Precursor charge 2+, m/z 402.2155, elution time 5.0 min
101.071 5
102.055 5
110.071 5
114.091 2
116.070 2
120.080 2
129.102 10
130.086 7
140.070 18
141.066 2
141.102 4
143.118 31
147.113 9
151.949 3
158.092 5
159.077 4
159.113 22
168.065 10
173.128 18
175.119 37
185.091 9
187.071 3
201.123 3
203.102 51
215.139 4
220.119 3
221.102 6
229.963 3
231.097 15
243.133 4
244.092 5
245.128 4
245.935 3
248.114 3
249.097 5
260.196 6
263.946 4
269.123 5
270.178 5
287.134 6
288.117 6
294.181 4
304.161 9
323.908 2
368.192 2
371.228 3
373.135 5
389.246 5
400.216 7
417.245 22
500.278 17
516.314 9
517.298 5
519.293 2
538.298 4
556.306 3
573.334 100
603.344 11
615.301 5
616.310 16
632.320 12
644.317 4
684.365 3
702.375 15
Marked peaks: 573.334 y5+; 203.102 a2+; 175.119 y1+; 417.245 y3+; 231.097 b2+; 702.375 y6+; 516.314 y4+; 304.161 y2+; 400.216 y3-NH3+; 287.134 y2-NH3+; 288.117 b3+; 158.092 y1-NH3+; 102.055 imm E; 243.133 internal LE; 215.139 internal LE-CO; 159.077 internal EG-CO; 684.365 y6-H2O+; 556.306 y5-NH3+; 187.071 internal EG
Possible identities:
  TEGVLER (confidence 0.99)
PTMs: none | Elemental formula: C33H58N10O13 | Precursor error: -2.5 ppm | Intensity explained: 50% | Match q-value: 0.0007 | Observed mass: 802.416 Da | Stretches of unproven order: none

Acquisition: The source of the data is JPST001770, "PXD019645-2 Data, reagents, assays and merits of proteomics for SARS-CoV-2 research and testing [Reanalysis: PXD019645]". Digestion protease: trypsin. The instrument in this experiment was Orbitrap Fusion Lumos.